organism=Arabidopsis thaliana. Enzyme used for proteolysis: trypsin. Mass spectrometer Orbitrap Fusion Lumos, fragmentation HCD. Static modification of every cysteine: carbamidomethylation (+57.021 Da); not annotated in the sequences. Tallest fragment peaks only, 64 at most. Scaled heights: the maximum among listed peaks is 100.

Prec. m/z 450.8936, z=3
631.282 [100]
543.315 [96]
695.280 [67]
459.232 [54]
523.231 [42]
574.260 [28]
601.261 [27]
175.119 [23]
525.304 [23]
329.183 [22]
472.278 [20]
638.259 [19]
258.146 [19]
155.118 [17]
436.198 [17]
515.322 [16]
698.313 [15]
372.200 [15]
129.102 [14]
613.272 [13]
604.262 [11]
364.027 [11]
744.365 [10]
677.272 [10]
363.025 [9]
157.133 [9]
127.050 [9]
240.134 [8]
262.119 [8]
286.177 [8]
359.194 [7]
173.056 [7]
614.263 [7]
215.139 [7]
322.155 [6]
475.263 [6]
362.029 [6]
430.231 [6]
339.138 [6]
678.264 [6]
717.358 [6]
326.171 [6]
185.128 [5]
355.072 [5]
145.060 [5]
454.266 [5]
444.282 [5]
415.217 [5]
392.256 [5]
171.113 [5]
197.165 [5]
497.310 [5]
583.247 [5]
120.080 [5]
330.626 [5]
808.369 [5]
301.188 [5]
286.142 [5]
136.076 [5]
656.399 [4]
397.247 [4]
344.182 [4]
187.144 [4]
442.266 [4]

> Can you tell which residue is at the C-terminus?
Arginine (R)

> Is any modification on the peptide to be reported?
Yes. Modification(s): oxidation on M11.

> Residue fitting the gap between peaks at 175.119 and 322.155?
Subtraction gives 147.036, which matches the residue mass of methionine (M) with oxidation (147.035).

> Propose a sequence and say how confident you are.
KETLALGDSNM(+15.99)R
Conf.: very strong, 99%
Also possible: n/a

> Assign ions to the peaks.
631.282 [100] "y6-CH4SO"
543.315 [96] "b5"
695.280 [67] "y6"
459.232 [54] "y4-CH4SO"
523.231 [42] "y4"
574.260 [28] "y5-CH4SO"
601.261 [27] "none"
175.119 [23] "y1"
525.304 [23] "b5-H2O"
329.183 [22] "none"
472.278 [20] "b4"
638.259 [19] "y5"
258.146 [19] "b2"
155.118 [17] "none"
436.198 [17] "y3"
515.322 [16] "a5"
698.313 [15] "none"
372.200 [15] "y3-CH4SO"
129.102 [14] "none"
613.272 [13] "none"
604.262 [11] "none"
364.027 [11] "none"
744.365 [10] "y7-CH4SO"
677.272 [10] "y6-H2O"
363.025 [9] "none"
157.133 [9] "int. LA-CO"
127.050 [9] "none"
240.134 [8] "b2-H2O"
262.119 [8] "y4²⁺"
286.177 [8] "int. TLA"
359.194 [7] "b3"
173.056 [7] "int. GD"
614.263 [7] "none"
215.139 [7] "int. TL"
322.155 [6] "y2"
475.263 [6] "none"
362.029 [6] "none"
430.231 [6] "none"
339.138 [6] "y6-H2O²⁺"
678.264 [6] "none"
717.358 [6] "none"
326.171 [6] "int. ETL-H2O"
185.128 [5] "int. LA"
355.072 [5] "none"
145.060 [5] "int. GD-CO"
454.266 [5] "b4-H2O"
444.282 [5] "a4"
415.217 [5] "int. ETLA"
392.256 [5] "none"
171.113 [5] "int. LG"
197.165 [5] "none"
497.310 [5] "none"
583.247 [5] "none"
120.080 [5] "none"
330.626 [5] "none"
808.369 [5] "y7"
301.188 [5] "none"
286.142 [5] "int. LGD"
136.076 [5] "none"
656.399 [4] "b6"
397.247 [4] "none"
344.182 [4] "int. ETL"
187.144 [4] "int. TL-CO"
442.266 [4] "none"